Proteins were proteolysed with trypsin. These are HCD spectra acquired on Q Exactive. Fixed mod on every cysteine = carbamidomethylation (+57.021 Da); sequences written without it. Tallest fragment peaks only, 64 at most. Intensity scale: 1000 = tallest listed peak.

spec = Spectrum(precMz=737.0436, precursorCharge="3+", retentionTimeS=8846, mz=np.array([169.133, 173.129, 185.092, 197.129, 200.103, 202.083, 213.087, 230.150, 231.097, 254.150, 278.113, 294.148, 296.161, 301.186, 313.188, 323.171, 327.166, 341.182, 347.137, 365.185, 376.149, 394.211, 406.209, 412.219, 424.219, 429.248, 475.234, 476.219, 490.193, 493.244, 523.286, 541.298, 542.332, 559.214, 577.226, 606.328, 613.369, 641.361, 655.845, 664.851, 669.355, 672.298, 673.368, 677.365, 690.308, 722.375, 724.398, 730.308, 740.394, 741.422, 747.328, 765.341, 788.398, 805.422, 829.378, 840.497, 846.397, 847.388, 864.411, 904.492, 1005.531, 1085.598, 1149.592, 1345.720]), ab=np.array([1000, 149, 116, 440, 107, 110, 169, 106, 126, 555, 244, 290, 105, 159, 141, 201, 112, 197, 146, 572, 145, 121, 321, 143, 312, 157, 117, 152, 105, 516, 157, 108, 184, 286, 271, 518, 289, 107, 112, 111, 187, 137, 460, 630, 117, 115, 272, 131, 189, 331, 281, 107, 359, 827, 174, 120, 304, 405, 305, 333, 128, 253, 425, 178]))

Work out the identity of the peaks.
int. VP-CO (169.133) | y7 (805.422) | y6 (677.365) | y3 (365.185) | int. GVP (254.150) | y5 (606.328) | y4 (493.244) | int. VP (197.129) | y11 (1149.592) | b8-NH3 (847.388) | y7-NH3 (788.398) | y8 (904.492) | y7-CH4SO (741.422) | b8 (864.411) | b8-H2O (846.397) | y2 (294.148) | y6-CH4SO (613.369) | b7-H2O (747.328) | b5-H2O (577.226) | y11-CH4SO (1085.598) | int. YN (278.113) | int. PVGS (341.182) | y5-CH4SO (542.332) | y13 (1345.720) | b2-H2O (213.087) | y3-CH4SO (301.186) | y4-CH4SO (429.248) | y4-NH3 (476.219) | int. QAM[Oxidation] (347.137) | b3-H2O (376.149) | int. QAI (313.188) | y9 (1005.531) | b2 (231.097) | y8-CH4SO (840.497) | y4-H2O (475.234) | b6-H2O (690.308) | y13-NH3++ (664.851) | int. NS (202.083) | int. PVGSTV (541.298) | int. QA (200.103) | b7 (765.341) | y2-CH4SO (230.150) | b4-H2O (490.193)

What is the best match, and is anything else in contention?
  ETYNSLGVPVGSTVQAIQAM[Oxidation]K - 99%